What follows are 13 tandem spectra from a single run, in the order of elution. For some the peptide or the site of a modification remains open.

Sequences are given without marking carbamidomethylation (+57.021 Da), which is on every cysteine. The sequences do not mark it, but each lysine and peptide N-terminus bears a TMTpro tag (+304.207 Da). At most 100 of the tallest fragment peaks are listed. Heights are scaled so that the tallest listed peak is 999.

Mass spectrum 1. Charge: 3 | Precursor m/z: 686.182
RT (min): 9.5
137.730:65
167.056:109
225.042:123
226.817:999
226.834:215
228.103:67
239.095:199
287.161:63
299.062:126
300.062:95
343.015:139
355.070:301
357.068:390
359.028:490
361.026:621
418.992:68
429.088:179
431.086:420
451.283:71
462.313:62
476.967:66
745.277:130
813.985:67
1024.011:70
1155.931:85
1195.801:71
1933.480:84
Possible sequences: unassigned

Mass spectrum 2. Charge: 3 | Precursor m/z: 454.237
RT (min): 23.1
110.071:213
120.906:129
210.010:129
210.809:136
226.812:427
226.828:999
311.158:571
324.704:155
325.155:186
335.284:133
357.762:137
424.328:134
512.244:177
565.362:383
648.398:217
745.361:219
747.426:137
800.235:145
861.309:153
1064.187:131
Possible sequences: no peptide assigned

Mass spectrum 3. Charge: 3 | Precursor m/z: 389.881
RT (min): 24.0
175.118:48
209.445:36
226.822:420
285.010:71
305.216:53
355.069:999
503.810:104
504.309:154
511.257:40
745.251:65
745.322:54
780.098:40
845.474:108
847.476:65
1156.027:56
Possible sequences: unassigned

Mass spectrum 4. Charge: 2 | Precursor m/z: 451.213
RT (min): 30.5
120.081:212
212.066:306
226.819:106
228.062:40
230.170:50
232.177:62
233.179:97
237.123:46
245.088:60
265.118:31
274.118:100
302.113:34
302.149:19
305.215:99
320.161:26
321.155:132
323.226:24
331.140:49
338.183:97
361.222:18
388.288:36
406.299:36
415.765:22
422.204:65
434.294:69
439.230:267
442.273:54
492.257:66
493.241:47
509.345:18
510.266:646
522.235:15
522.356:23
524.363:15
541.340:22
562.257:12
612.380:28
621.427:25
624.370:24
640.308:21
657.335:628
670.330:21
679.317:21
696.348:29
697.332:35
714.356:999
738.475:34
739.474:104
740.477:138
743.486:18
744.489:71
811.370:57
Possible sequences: unidentified

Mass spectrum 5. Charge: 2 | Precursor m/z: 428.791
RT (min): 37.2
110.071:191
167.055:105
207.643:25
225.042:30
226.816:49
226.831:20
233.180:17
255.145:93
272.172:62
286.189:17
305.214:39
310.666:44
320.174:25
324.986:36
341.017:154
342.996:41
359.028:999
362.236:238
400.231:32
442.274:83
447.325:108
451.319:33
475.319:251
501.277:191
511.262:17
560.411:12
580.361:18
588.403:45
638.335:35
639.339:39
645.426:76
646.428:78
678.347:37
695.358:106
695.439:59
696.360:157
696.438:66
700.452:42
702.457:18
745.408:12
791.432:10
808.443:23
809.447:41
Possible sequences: no reliable match
Several fragments fit a peptide of similar m/z: GLIGHTQPR/3 at m/z 428.26, with 272.17 y_2, 400.23 y_3, 475.32 b_2, 501.28 y_4, 588.40 b_3, 638.34 y_5, 645.43 b_4, 695.36 y_6, 808.44 y_7

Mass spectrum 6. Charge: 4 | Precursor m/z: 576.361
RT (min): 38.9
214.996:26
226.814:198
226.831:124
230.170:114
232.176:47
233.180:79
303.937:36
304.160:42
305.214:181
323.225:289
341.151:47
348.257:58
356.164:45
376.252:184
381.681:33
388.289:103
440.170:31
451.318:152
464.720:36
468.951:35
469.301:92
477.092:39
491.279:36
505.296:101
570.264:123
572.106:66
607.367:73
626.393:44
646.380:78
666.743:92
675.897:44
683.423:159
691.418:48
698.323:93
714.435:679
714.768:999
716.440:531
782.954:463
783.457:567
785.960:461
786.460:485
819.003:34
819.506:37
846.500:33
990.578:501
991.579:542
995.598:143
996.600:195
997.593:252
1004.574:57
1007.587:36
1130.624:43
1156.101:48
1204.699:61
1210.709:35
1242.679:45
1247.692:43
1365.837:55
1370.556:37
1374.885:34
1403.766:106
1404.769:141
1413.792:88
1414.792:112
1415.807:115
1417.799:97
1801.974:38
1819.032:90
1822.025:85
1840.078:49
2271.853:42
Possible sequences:
- AEKPQEQKK	0.70
Assigned peaks: 305.21 whole tag, 348.26 a_1, 376.25 b_1, 451.32 y_1, 469.30 b_3++, 505.30 b_2, 572.11 precursor-NH3++++, 646.38 b_6++, 683.42 y_6++, 1365.84 y_6

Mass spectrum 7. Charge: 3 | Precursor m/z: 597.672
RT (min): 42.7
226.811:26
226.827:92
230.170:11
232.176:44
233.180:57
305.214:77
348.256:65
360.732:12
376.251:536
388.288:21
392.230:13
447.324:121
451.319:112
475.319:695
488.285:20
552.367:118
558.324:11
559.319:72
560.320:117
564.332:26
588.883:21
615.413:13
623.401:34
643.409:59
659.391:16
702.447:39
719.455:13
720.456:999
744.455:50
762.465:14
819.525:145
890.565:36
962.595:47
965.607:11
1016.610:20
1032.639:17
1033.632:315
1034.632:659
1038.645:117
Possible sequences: no reliable match

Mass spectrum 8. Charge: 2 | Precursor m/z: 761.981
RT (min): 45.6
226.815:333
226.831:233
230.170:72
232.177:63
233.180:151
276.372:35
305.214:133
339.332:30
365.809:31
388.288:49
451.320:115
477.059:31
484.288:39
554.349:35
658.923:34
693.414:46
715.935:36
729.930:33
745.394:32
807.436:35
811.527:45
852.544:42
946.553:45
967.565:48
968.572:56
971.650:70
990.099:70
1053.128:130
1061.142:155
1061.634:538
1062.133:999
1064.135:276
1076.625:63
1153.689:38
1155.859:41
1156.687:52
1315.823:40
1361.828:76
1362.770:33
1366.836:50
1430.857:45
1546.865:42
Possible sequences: none found

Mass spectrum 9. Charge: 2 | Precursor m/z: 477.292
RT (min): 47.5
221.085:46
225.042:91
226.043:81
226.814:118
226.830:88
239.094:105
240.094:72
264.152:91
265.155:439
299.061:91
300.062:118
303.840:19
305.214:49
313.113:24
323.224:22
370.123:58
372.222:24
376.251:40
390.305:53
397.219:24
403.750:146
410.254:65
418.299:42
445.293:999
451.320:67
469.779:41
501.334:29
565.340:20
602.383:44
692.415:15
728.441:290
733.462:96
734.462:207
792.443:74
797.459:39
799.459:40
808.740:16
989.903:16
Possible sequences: unassigned

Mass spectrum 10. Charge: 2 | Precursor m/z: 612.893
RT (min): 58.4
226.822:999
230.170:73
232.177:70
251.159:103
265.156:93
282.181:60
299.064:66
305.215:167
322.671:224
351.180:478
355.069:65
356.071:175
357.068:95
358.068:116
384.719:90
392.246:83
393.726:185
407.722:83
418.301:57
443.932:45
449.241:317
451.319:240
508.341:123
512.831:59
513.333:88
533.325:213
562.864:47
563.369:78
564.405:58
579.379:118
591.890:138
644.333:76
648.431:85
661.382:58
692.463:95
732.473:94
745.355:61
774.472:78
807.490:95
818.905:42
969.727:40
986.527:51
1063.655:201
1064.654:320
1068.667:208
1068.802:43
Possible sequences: unknown

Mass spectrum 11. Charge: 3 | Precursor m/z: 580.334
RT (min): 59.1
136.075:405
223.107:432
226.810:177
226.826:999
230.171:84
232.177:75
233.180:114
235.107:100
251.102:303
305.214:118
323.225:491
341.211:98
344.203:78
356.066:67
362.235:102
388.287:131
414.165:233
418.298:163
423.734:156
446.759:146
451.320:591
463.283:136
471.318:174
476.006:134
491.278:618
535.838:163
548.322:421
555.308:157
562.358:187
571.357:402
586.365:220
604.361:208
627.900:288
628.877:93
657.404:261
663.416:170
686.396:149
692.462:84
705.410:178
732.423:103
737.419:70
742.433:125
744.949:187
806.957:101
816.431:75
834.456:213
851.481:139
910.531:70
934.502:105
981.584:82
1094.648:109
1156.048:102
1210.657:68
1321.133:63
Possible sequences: none found

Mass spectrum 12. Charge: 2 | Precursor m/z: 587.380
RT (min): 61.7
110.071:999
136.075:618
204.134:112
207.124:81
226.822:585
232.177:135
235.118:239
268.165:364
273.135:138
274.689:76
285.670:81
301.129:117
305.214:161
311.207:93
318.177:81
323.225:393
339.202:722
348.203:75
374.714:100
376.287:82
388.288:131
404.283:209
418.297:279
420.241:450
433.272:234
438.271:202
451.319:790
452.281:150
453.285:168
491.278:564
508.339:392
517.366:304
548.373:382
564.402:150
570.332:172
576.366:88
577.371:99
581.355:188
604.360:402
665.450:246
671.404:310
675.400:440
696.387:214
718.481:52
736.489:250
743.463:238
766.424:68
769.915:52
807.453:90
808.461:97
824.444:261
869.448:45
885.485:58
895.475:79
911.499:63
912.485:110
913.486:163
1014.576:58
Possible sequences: unknown

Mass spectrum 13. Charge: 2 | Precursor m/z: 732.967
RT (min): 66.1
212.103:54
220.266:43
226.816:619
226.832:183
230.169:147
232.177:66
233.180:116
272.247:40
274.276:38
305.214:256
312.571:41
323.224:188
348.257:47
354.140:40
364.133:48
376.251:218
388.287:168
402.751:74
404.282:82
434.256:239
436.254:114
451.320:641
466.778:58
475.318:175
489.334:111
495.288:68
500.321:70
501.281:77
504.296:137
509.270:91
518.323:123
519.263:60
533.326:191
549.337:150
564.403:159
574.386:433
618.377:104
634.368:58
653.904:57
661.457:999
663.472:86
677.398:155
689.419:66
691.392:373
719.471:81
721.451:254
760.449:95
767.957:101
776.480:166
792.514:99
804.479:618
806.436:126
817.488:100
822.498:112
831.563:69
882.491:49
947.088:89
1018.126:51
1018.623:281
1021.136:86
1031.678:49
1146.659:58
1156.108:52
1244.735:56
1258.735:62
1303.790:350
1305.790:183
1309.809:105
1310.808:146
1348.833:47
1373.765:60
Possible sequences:
- EVTGIPIK	0.95
Mods: only the fixed ones; Formula: C55[13C]14H119N11[15N]4O18; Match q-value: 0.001; Order not shown by the fragments: none
Assigned peaks: 305.21 whole tag, 434.26 b_1, 451.32 y_1, 533.33 b_2, 564.40 y_2, 634.37 b_3, 661.46 y_3, 691.39 b_4, 776.48 a_5, 804.48 b_5, 831.56 y_5, 1031.68 y_7
Looks chimeric with: AIEAAGGKVEVIK/3 at m/z 733.13, with 489.33 b_2, 618.38 b_3, 663.47 y_3, 689.42 b_4, 760.45 b_5, 792.51 y_4

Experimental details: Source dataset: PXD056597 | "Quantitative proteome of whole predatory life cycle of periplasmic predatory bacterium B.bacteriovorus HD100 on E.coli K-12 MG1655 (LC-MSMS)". Sample from Bdellovibrio bacteriovorus HD100. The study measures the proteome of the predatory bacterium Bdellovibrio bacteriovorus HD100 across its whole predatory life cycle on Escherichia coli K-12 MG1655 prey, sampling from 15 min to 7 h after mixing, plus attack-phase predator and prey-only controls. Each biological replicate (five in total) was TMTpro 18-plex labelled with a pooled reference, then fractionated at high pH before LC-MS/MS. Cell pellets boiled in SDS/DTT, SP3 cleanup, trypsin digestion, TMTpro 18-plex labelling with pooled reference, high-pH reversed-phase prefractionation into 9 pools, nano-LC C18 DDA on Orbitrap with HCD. Sample conditions: strain: HD100 and K-12 MG1655; material: cell pellet; genotype: wild type; medium: Ca/HEPES buffer. Cleaved with trypsin. Measurements were performed with Orbitrap Fusion Lumos as the instrument.